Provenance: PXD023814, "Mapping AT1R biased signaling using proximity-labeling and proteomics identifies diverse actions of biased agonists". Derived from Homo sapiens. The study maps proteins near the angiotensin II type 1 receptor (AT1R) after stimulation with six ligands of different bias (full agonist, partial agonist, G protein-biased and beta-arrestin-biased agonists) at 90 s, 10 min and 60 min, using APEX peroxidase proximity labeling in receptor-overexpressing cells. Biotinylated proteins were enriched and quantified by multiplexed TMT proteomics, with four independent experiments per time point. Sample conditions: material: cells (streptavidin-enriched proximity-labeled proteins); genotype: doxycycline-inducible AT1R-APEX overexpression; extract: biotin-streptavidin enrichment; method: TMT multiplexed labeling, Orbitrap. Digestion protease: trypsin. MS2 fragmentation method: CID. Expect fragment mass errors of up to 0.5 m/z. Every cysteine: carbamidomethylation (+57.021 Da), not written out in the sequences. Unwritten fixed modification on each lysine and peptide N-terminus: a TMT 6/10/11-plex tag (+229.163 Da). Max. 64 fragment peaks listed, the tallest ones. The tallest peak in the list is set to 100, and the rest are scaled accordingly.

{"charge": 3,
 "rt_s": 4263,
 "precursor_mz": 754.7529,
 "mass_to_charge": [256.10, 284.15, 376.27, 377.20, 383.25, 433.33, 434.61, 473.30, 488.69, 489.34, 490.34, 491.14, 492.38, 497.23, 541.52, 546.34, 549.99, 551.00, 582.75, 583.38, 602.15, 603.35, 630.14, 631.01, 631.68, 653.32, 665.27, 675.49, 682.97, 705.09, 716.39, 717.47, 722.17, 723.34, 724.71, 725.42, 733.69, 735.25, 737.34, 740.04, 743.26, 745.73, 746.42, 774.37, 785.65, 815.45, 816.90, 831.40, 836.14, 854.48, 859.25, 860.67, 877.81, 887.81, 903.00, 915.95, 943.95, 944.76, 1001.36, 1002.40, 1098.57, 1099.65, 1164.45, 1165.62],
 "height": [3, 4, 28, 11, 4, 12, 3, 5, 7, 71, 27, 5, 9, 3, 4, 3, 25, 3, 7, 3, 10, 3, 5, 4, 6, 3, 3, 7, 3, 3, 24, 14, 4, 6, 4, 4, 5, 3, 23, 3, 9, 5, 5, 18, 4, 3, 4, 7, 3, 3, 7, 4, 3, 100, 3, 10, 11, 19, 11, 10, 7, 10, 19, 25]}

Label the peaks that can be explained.
376.27 y1, 489.34 y2, 490.34 y2 iso1, 549.99 y7++, 582.75 b7++, 602.15 y3, 705.09 y9++, 716.39 y4, 717.47 y4 iso1, 774.37 b10++, 815.45 y5, 854.48 b5, 887.81 b12++, 943.95 b13++, 1001.36 b6 or y6, 1098.57 y7, 1164.45 b7

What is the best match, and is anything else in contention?
YICTSFYPWVNILK (secure, 99%)

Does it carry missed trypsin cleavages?
Count: 0.

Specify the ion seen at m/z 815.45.
Ion y5 is the peak at m/z 815.45: the last 5 residues (VNILK), charge 1+.